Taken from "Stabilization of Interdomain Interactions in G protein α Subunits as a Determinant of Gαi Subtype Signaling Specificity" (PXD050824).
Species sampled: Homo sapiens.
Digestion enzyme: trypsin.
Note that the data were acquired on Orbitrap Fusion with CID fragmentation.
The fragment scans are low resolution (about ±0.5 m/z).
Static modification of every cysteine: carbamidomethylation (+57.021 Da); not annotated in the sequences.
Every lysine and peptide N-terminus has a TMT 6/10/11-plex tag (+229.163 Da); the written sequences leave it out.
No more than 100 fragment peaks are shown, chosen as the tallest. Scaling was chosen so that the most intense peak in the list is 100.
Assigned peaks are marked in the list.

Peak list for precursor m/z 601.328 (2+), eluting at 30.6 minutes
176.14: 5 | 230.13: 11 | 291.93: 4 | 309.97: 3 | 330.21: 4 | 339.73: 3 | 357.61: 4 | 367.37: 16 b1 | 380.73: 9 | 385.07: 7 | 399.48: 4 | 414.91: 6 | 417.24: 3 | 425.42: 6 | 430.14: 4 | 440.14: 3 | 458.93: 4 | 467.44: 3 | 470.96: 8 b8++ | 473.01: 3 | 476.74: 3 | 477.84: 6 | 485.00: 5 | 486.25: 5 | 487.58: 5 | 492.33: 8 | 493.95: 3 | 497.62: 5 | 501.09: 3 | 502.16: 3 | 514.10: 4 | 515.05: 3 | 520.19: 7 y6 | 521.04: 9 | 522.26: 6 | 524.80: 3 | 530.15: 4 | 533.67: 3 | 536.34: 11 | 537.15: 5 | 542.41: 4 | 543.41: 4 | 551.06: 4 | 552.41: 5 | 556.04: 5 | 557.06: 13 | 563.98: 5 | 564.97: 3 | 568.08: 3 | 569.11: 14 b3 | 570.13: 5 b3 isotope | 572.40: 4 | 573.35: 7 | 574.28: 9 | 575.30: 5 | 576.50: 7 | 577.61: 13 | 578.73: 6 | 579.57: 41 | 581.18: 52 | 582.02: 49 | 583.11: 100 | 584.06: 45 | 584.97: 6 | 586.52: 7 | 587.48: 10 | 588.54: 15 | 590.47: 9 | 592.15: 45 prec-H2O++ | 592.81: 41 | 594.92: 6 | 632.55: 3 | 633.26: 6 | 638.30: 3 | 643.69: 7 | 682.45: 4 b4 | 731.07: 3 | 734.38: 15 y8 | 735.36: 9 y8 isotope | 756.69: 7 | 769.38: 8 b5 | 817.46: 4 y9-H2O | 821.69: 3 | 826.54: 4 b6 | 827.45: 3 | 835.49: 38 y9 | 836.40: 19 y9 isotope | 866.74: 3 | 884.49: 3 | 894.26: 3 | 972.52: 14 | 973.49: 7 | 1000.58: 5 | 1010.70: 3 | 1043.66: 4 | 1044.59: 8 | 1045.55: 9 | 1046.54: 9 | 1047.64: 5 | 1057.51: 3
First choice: HTTISGGGSR (99%)
Mods: only the fixed ones
Chemical formula: C46[13C]4H85N16[15N]O17
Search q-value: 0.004
Taxon: Homo sapiens
Neutral mass: 1200.641 Da
Residues whose order the peaks leave open: S9-R10